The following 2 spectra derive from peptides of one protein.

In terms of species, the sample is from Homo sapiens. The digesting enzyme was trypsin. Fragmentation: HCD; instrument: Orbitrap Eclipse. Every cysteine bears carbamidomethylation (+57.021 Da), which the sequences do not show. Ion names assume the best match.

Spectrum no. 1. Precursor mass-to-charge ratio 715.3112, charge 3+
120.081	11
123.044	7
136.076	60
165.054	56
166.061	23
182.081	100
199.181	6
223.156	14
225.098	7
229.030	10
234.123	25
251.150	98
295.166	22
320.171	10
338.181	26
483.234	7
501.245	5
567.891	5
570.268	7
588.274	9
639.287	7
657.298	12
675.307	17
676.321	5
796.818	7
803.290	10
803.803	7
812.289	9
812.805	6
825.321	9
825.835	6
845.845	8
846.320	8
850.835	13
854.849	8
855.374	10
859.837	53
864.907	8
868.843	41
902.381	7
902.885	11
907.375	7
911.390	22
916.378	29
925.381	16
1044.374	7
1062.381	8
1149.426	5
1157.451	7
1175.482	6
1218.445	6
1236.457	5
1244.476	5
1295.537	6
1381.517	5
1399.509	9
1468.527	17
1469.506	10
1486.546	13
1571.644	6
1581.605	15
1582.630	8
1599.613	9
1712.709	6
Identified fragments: {"182.081": "y1 +Y", "295.166": "y2 +L", "251.150": "b2 +LH", "338.181": "b3 +S", "501.245": "b4 +Y", "588.274": "b5 +S", "675.307": "b6 +S", "1295.537": "b11", "796.818": "b13^2 +HC", "825.321": "b14^2 +G", "868.843": "b15^2 +S", "925.381": "b16^2 +L", "320.171": "b3-H2O", "483.234": "b4-H2O", "570.268": "b5-H2O", "657.298": "b6-H2O", "859.837": "b15-H2O^2", "916.378": "b16-H2O^2", "223.156": "a2", "225.098": "int. HS", "120.081": "immonium F", "136.076": "immonium Y"}
Candidate: LHSYSSPTFCDHCGSLLY (99%)

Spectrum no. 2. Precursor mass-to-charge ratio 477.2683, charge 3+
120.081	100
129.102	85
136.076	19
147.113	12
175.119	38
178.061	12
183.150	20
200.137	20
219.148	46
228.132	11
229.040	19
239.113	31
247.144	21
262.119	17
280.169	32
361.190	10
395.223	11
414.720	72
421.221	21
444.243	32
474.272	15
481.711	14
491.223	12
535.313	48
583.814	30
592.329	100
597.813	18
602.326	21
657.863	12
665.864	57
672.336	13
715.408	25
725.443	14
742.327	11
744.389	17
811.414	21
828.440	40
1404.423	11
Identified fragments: {"175.119": "y1 +R", "280.169": "y4^2 +VER", "828.440": "y7 +PGD", "414.720": "y7^2", "535.313": "y9^2 +LK", "592.329": "y10^2 +N", "395.223": "y10^3", "665.864": "y11^2 +F", "444.243": "y11^3", "247.144": "b2 +VF", "361.190": "b3 +N", "474.272": "b4 +L", "811.414": "y7-NH3", "583.814": "y10-NH3^2", "219.148": "a2", "262.119": "int. FN", "120.081": "immonium F"}
Candidate: VFNLKPGDVERR (99%)

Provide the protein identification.
Protein kinase C gamma type (PRKCG, P05129).

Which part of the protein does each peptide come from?
LHSYSSPTFCDHCGSLLY (105-122), VFNLKPGDVERR (228-239).

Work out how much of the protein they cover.
Together they cover 30 out of 697 residues (4%).